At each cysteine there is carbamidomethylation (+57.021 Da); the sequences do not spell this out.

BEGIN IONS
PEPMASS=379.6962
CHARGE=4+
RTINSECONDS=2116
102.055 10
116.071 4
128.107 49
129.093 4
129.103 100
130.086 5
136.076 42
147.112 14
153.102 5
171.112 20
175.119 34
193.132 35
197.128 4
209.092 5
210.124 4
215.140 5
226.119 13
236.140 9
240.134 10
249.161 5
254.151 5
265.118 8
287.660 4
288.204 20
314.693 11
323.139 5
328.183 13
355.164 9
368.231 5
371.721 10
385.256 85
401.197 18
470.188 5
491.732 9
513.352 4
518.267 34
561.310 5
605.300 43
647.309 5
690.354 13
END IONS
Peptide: (+42.01)-TKEDEKDDKPIR
Reliability: highly likely, 90%
Competing matches: none
Calculated monoisotopic mass: 1514.7577 Da | Precursor mass error: -1.3 ppm | Intensity explained: 32% | Cleavages seen: 6 of 11 | From protein: 26S proteasome regulatory subunit 7 (PSMC2, P35998) | Protein positions: 12-23 | Organism: Homo sapiens | Measured neutral mass: 1514.756 Da | Stretches of unproven order: T1-E5, K6-D7
Interpreted peaks:
ion	m/z
immonium E	102.055
a1	116.071
y1	175.119
y3++	193.132
b2-H2O	254.151
y2	288.204
y5++	314.693
b5++	323.139
y3-NH3	368.231
y3	385.256
y4	513.352

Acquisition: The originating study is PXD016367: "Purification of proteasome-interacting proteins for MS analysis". The sample derives from Homo sapiens. Sample details: strain: HCT116; material: cells; genotype: PSMD6-EGFP-3xFLAG knock-in (homozygous); treatment: formaldehyde cross-linking 0.2%; extract: anti-FLAG pull-down, FLAG peptide elution. Enzyme: trypsin. Spectra were acquired by HCD fragmentation; the instrument was Q Exactive.